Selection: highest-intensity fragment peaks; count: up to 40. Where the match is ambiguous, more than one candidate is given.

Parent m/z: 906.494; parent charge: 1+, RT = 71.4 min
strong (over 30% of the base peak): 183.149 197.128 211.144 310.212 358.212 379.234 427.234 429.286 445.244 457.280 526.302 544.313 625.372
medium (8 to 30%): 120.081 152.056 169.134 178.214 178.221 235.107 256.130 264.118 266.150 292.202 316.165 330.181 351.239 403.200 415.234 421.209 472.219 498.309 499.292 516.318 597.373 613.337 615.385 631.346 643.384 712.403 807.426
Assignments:
  526.302 b5-H2O+
  358.212 int(PIF)
  211.144 int(PI)
  197.128 b2+
  544.313 b5+
  310.212 b3+
  457.280 b4+
  183.149 int(PI-CO)
  445.244 int(PIFS)
  625.372 b6-H2O+
  429.286 a4+
  615.385 a6+
  169.134 a2+
  516.318 a5+
  120.081 imm(F)
  807.426 y8+
  421.209 int(FSVS)
  712.403 b7-H2O+
  643.384 b6+
  264.118 y3+
  235.107 int(FS)
  631.346 int(PIFSVS)
Top candidate: VPIFSVSSA
Confidence in the match: high
Mods: none
Monoisotopic mass: 905.4858 Da
Explained intensity: 74%
Cleavages seen: 6 of 8
Order taken from the database: S7-A9

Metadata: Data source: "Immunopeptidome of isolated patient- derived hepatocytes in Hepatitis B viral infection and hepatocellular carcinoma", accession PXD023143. The sample derives from Homo sapiens. Sample conditions: extract: HLA-I bound peptides (immunoprecipitation). The peptides went into the measurement without being digested by a protease. Instrument and fragmentation method: Orbitrap Fusion Lumos, HCD.